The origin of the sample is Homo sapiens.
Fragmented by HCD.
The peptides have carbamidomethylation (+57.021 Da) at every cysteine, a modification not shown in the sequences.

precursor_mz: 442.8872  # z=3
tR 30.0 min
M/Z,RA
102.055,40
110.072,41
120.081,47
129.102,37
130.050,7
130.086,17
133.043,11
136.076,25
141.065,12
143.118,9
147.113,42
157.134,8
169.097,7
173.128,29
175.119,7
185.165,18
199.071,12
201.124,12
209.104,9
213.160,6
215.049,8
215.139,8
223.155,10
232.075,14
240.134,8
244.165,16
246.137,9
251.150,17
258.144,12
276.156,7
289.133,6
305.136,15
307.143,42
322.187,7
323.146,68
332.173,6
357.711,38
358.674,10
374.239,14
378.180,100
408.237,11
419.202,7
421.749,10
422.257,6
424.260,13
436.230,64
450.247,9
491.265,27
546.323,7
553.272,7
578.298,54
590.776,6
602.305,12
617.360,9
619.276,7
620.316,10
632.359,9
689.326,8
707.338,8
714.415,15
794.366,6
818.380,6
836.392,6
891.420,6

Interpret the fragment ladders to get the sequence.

The precursor sits at m/z 442.8872 with charge 3+, so the neutral mass is 1325.640 Da.

y ions, from the C-terminus, starting at water plus a proton (19.018):
y1 147.113: +128.095 = K
y2 307.143: +160.030 = C(+57.02)
y3 378.180: +71.037 = A
y4 491.265: +113.085 = L/I
y5 578.298: +87.033 = S
y6 707.338: +129.040 = E
y7 794.366: +87.028 = S
y8 891.420: +97.054 = P
MH+ - last y ion: 435.23 = an unresolved gap

b ions: N-terminus first, starting mass one proton (1.007):
b(n) 323.146: +322.139 = an unresolved gap
b(n) 436.230: +113.084 = L/I
b(n) 620.316: +184.086 = a mass that would fit P + S
b(n) 836.392: +216.076 = a mass that would fit D + T, or E + S

Combined: (322.139 Da)LPSESLACK. These steps give only the mass of each gap. Any L could be I.

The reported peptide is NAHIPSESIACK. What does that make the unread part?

The gap of 322.139 is NAH, calculated 322.139.
Total: 1325.640 Da calculated, 1325.640 Da from the precursor.

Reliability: secure
Peak identities: 102.055: imm E | 110.072: imm H | 129.102: y1-H2O | 130.086: y1-NH3 | 133.043: imm C(cam) | 147.113: y1 | 173.128: internal SI-CO | 201.124: internal SI | 209.104: internal AH | 223.155: internal HI-CO | 232.075: internal AC | 246.137: y4 2+ | 251.150: internal HI | 258.144: b5-H2O 2+ | 289.133: y2-H2O | 305.136: b3-H2O | 307.143: y2 | 322.187: internal AHI | 323.146: b3 | 378.180: y3 | 408.237: a4 | 419.202: b4-NH3 | 436.230: b4 | 491.265: y4 | 578.298: y5 | 590.776: b11 2+ | 602.305: b6-H2O | 620.316: b6 | 689.326: y6-H2O | 707.338: y6 | 794.366: y7 | 818.380: b8-H2O | 836.392: b8 | 891.420: y8